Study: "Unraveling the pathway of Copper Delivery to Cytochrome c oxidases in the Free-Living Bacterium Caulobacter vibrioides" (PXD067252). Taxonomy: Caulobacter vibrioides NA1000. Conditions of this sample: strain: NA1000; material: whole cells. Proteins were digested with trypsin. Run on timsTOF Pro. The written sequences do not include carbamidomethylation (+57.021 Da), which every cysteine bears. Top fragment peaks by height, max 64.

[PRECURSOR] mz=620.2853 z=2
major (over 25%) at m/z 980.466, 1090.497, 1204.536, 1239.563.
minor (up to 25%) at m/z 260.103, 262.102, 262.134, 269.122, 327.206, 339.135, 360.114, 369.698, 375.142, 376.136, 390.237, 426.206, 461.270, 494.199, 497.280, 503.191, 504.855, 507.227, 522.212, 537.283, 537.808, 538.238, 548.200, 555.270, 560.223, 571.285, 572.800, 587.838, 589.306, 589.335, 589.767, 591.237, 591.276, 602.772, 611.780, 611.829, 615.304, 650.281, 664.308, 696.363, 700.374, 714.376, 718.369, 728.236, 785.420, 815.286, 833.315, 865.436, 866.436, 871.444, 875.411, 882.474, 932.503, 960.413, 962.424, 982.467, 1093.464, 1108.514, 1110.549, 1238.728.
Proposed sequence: MQDFEQAKDK (secure, 99%)
Elemental formula: C52H82N14O19S; Calculated monoisotopic mass: 1238.5601 Da; Error: -3.3 ppm; Intensity explained: 44%; Bonds covered: 8 of 9; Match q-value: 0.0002; From protein: ATP-dependent zinc metalloprotease FtsH (ftsH, B8H444); Species: Caulobacter vibrioides; Precursor neutral mass: 1238.556 Da; Peptide ends: one end was not made by the enzyme; Order not fixed by the main ion series: K8-D9
Peak labels:
260.103,b(2)
390.237,y(3)
461.270,y(4)
538.238,b(9)-H2O^2
589.335,y(5)
611.780,prec-NH3^2
700.374,y(6)-H2O
718.369,y(6)
833.315,b(7)-NH3
865.436,y(7)
960.413,b(8)-H2O
980.466,y(8)
1090.497,y(9)-H2O
1093.464,b(9)
1108.514,y(9)
1239.563,prec